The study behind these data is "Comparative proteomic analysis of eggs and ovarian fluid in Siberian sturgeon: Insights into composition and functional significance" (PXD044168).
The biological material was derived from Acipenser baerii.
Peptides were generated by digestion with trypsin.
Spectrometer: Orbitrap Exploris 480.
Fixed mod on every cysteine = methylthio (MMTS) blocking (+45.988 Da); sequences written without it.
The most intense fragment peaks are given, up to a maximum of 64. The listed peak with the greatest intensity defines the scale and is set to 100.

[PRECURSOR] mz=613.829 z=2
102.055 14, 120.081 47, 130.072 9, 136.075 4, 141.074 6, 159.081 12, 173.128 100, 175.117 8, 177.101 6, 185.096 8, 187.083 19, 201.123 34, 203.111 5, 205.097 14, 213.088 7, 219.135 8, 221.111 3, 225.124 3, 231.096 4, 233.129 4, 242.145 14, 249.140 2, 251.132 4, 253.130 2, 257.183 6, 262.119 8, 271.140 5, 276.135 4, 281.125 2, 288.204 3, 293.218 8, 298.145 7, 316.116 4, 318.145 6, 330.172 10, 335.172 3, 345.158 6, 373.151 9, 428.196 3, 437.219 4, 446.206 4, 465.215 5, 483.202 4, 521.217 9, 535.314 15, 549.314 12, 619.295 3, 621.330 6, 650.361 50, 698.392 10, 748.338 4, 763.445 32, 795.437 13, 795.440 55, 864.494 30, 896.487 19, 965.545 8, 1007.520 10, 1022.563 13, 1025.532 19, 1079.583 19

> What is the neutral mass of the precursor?
Take the m/z, subtract 1.00728, multiply what remains by 2, and you get 1225.643 Da.

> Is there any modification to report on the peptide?
Negative.

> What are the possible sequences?
* FGGTTITFNIR, probability 0.99

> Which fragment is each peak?
120.081 -> immonium F, 175.117 -> y1, 177.101 -> a2, 205.097 -> b2, 262.119 -> b3, 288.204 -> y2, 345.158 -> b4-H2O, 446.206 -> b5-H2O, 549.314 -> y4, 650.361 -> y5, 763.445 -> y6, 864.494 -> y7, 965.545 -> y8, 1022.563 -> y9, 1079.583 -> y10